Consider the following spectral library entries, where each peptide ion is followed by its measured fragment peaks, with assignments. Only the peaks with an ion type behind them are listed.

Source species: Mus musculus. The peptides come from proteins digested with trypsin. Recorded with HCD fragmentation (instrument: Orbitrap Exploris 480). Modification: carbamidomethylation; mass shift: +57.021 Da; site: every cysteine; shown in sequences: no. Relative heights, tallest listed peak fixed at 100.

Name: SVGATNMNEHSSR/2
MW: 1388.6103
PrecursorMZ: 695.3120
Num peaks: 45
110.071 10 H immonium
129.066 5 internal GA
159.113 100 a2
175.119 16 y1
187.107 31 b2
212.103 5 internal GAT-H2O
216.097 6 internal TN
226.118 3 b3-H2O
230.113 7 internal GAT
244.129 44 b3
262.151 10 y2
287.171 8 a4
297.155 2 b4-H2O
315.166 5 b4
349.184 23 y3
398.204 4 b5-H2O
430.687 6 y7^2
469.218 3 y4-NH3
479.191 6 y8-NH3^2
486.242 32 y4
487.709 10 y8^2
529.232 5 y9-H2O^2
529.724 9 y9-NH3^2
538.233 16 y9^2
593.256 8 y11-H2O^2
593.750 20 y11-NH3^2
597.276 5 y5-H2O
602.261 26 y11^2
615.285 16 y5
643.280 3 b7-H2O
651.792 3 y12^2
661.295 2 b7
711.317 3 y6-H2O
712.306 4 y6-NH3
729.327 44 y6
843.340 4 y7-NH3
860.367 31 y7
957.389 10 y8-NH3
974.411 47 y8
1057.445 4 y9-H2O
1075.456 55 y9
1146.495 11 y10
1185.509 7 y11-H2O
1186.496 15 y11-NH3
1203.516 73 y11
Conf.: 0.99

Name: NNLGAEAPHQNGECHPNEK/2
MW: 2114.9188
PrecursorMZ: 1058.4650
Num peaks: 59
110.072 11 H immonium
212.066 9 b2-NH3
212.103 6 internal PN
229.093 56 b2
235.118 10 internal PH
258.144 4 y2-H2O
276.156 6 y2
325.150 6 b3-NH3
329.144 4 internal GAEA
341.145 11 internal PNE
342.178 23 b3
373.173 5 y3-NH3
382.173 9 b4-NH3
390.199 9 y3
399.200 16 b4
453.208 8 b5-NH3
469.239 5 y4-H2O
470.232 17 b5
487.251 100 y4
582.251 12 b6-NH3
599.278 10 b6
606.291 5 y5-H2O
624.309 9 y5
653.289 16 b7-NH3
670.313 7 b7
675.286 7 y11^2
675.789 8 y11^2 13C
723.808 23 y12^2
759.335 8 y13^2
784.348 14 y6
814.839 5 y14-H2O^2
815.344 8 b15^2
823.849 4 y14^2
879.367 7 y16-NH3^2
887.880 9 y16^2
888.385 12 y16^2 13C
904.421 10 b9
944.419 12 y17^2
970.404 14 y8
985.416 6 b18^2
985.915 8 b18^2 13C
1049.464 8 parent-H2O^2
1049.965 24 parent-NH3^2
1067.421 6 y9-NH3
1084.446 18 y9
1146.527 5 b11
1195.490 10 y10-NH3
1212.501 10 y10
1332.591 8 b13
1349.557 11 y11
1428.604 6 y12-H2O
1429.585 12 y12-NH3
1446.616 58 y12
1500.630 6 y13-NH3
1517.646 15 y13
1612.653 4 b15-NH3
1629.681 14 b15
1646.701 8 y14
1774.753 11 y16
Conf.: 0.99

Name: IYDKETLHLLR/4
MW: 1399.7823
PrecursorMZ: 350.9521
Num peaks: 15
110.071 50 H immonium
136.075 100 Y immonium
158.092 7 y1-NH3
175.119 69 y1
269.676 14 y4^2
271.177 12 y2-NH3
288.203 68 y2
401.286 33 y3
432.256 9 y7-H2O^2
505.313 8 y8^2
538.346 23 y4
605.324 6 b10-NH3^2
651.430 7 y5
752.477 17 y6
881.519 14 y7
Conf.: 0.99

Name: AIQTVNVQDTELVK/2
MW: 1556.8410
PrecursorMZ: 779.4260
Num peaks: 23
129.102 88 y1-H2O
130.086 22 y1-NH3
147.113 48 y1
157.133 100 a2
185.128 36 b2
246.181 17 y2
313.188 40 b3
359.265 23 y3
396.224 52 b4-H2O
414.236 30 b4
459.212 12 internal DTEL
488.313 11 y4
589.355 28 y5
678.365 15 y12-H2O^2
678.863 20 y12-H2O^2 13C
704.383 27 y6
815.418 21 y7-NH3
832.441 47 y7
931.510 29 y8
1045.553 82 y9
1144.622 32 y10
1245.668 44 y11
1356.707 10 y12-NH3
Conf.: 0.99